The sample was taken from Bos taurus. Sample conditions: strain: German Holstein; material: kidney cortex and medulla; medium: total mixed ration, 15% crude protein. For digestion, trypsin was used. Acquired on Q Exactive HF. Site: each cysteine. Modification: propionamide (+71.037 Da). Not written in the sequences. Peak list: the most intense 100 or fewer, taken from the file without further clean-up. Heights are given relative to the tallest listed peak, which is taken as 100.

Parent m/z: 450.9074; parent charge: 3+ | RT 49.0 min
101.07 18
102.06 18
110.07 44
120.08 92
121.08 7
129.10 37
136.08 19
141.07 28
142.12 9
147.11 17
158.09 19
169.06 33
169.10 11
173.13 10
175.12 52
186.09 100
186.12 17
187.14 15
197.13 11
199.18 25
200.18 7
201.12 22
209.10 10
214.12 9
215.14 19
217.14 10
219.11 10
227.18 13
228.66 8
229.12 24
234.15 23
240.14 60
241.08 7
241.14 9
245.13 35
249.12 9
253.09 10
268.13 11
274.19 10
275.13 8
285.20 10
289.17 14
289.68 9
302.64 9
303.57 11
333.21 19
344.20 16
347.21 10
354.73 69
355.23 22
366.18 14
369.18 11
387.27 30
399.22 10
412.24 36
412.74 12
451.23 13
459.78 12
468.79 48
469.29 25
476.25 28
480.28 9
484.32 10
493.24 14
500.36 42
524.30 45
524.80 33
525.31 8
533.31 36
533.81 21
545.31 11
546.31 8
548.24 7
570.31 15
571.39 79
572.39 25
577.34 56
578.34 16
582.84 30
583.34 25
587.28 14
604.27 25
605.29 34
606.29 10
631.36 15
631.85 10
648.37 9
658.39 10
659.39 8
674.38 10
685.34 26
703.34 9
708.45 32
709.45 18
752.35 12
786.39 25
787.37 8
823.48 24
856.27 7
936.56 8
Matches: {"FAQEQVAPFVSK": "secure, 99%"}
Formula: C63H95N15O18
Error: +1.8 ppm
Explained intensity: 19%
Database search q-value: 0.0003
Source protein: Short/branched chain specific acyl-CoA dehydrogenase, mitochondrial (ACADSB, Q5EAD4)
Location: 71-82
Residues the ladder does not order: F1-A2, Q3-Q5
Annotated peaks:
120.08	immonium F
577.34	y(5)+
129.10	y(1)-H2O+
685.34	b(6)-H2O+
604.27	b(5)+
234.15	y(2)+
333.21	y(3)+
102.06	immonium E
101.07	immonium Q
147.11	y(1)+
578.34	y(5)+ iso1
289.17	y(5)++
219.11	b(2)+
480.28	y(4)+
648.37	y(6)+
289.68	y(5)++ iso1
703.34	b(6)+
121.08	immonium F iso1
Likely also present: LKELIFEETAR, charge 3, m/z 450.25; its peaks: y(1)+ 175.12, y(4)+ 476.25, b(4)+ 484.32, y(5)+ 605.29, y(6)+ 752.35